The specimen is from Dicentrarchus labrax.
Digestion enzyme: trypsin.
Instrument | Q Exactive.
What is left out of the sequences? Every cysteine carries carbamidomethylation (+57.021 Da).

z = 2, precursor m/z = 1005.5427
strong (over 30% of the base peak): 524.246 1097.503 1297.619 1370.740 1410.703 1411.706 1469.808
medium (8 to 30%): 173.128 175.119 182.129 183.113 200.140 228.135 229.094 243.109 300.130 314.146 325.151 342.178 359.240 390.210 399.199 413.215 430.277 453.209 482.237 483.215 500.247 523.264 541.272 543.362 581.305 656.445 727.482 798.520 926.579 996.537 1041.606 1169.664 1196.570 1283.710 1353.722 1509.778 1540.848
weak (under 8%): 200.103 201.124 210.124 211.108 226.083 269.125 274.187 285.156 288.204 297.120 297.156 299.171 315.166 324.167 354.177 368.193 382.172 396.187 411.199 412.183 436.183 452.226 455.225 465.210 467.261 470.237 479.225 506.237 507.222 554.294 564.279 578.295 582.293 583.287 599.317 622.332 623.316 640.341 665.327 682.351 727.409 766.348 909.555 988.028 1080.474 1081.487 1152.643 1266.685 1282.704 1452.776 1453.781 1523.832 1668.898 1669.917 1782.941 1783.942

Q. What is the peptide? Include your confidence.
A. QVNQAVSNQDQAALLAALR (confidence 99%)

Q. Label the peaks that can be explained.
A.
m/z 1370.740: y13
m/z 1469.808: y14
m/z 524.246: b5-NH3
m/z 926.579: y9
m/z 430.277: y4
m/z 453.209: b4-NH3
m/z 1283.710: y12
m/z 243.109: int NQ
m/z 175.119: y1
m/z 1540.848: y15
m/z 342.178: b3
m/z 314.146: int NQA
m/z 543.362: y5
m/z 1041.606: y10
m/z 656.445: y6
m/z 359.240: y3
m/z 727.482: y7
m/z 996.537: p-H2O++
m/z 798.520: y8
m/z 200.140: a2
m/z 1169.664: y11
m/z 325.151: b3-NH3
m/z 523.264: b5-H2O
m/z 1353.722: y13-NH3
m/z 541.272: b5
m/z 413.215: int VNQA
m/z 228.135: b2
m/z 452.226: b4-H2O
m/z 211.108: b2-NH3
m/z 640.341: b6
m/z 210.124: b2-H2O
m/z 623.316: b6-NH3
m/z 1783.942: y17 13C
m/z 288.204: y2
m/z 324.167: b3-H2O
m/z 470.237: b4
m/z 909.555: y9-NH3
m/z 622.332: b6-H2O
m/z 1152.643: y11-NH3
m/z 299.171: int QAV
m/z 1453.781: y14-NH3 13C
m/z 1452.776: y14-NH3
m/z 1266.685: y12-NH3
m/z 1782.941: y17
m/z 200.103: int QA
m/z 1523.832: y15-NH3
m/z 1668.898: y16

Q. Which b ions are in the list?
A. b2, b3, b4, b5 and b6.